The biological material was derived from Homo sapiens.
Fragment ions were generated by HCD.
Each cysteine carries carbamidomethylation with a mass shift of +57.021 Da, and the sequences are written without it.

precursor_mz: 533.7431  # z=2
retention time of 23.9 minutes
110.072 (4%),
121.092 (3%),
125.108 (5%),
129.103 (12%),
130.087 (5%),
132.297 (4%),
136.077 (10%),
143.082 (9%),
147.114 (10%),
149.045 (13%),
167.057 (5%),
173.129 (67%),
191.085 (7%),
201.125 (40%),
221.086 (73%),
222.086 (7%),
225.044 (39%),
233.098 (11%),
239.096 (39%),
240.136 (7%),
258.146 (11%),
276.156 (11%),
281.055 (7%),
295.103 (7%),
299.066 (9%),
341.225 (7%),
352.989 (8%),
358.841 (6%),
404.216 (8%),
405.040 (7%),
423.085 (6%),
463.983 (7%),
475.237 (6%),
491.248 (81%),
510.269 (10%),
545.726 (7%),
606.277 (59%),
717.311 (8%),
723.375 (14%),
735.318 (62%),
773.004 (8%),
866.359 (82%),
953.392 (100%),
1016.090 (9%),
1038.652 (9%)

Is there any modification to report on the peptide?
No, nothing to report.

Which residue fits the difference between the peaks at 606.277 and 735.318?
The residue matching the gap of 129.041 is glutamate (E), residue mass 129.043.

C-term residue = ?
Lysine (K)

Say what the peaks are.
129.103 [y_1-H2O] | 130.087 [y_1-NH3] | 147.114 [y_1] | 173.129 [a_2] | 201.125 [b_2] | 258.146 [y_2-H2O] | 276.156 [y_2] | 404.216 [y_4] | 491.248 [y_5] | 606.277 [y_6] | 717.311 [y_7-H2O] | 735.318 [y_7] | 866.359 [y_8] | 953.392 [y_9]

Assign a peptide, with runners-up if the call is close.
ISMEDSGAEK
Confidence: confident, 99%